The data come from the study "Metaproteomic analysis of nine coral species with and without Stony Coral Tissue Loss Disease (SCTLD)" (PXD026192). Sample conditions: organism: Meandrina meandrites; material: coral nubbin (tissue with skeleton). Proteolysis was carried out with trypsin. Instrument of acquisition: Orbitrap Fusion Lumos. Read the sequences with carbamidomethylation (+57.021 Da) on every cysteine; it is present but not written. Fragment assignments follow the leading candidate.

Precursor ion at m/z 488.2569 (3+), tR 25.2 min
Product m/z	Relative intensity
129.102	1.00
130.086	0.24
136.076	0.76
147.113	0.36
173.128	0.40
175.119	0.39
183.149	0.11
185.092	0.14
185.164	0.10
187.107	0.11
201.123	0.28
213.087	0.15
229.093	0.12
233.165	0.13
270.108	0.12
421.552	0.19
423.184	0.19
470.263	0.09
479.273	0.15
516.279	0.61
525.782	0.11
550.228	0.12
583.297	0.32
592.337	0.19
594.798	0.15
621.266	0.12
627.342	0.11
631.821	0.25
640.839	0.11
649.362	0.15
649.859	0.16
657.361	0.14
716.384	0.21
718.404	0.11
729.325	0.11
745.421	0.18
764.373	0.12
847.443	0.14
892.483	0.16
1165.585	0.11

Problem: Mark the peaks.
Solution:
147.113	y1+
516.279	y5+
745.421	y7+
892.483	y8+
525.782	y10++
1165.585	y11+
583.297	y11++
631.821	y12++
421.552	y12+++
201.123	b2+
129.102	y1-H2O+
130.086	y1-NH3+
627.342	y6-NH3+
173.128	a2+
270.108	PDG internal

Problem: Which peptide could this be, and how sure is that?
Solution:
#1 LSPDGTFTKPANSK [99%]